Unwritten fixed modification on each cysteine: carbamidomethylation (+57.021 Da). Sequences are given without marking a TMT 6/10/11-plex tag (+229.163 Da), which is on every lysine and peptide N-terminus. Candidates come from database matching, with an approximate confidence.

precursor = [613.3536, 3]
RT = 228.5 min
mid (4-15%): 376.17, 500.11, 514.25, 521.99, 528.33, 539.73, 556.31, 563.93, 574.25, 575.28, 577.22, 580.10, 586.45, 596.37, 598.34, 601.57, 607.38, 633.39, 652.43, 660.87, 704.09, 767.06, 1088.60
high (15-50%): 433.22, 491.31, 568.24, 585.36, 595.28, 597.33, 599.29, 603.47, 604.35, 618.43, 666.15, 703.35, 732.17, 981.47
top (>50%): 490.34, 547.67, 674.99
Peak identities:
* 376.17 = y1
* 433.22 = y2
* 490.34 = y3
* 603.47 = y4
* 585.36 = b3
* 1088.60 = b7
* 618.43 = b8++
* 674.99 = b9++
* 703.35 = b10++
* 607.38 = precursor-H2O+++
* 491.31 = y3 13C
Interpretation: ELLM[Oxidation]LENFIGGK - confident
PTMs: oxidation on M4
Chemical formula: C78[13C]8H142N16[15N]2O23S
Calculated mass: 1837.0425 Da
Error: -1.9 ppm
Matched intensity: 45%
Bond coverage: 6 of 11
Neutral mass: 1837.039 Da

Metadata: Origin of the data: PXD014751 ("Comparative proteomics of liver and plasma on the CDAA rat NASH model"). Material from Rattus norvegicus was analysed. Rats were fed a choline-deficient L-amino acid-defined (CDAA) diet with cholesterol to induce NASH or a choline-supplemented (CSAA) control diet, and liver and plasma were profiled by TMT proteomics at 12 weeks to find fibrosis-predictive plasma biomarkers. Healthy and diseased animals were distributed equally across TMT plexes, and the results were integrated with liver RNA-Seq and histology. Enzyme: trypsin. Precursors were fragmented using CID; instrument: Orbitrap Fusion Lumos. The fragment scans are low resolution (about ±0.5 m/z).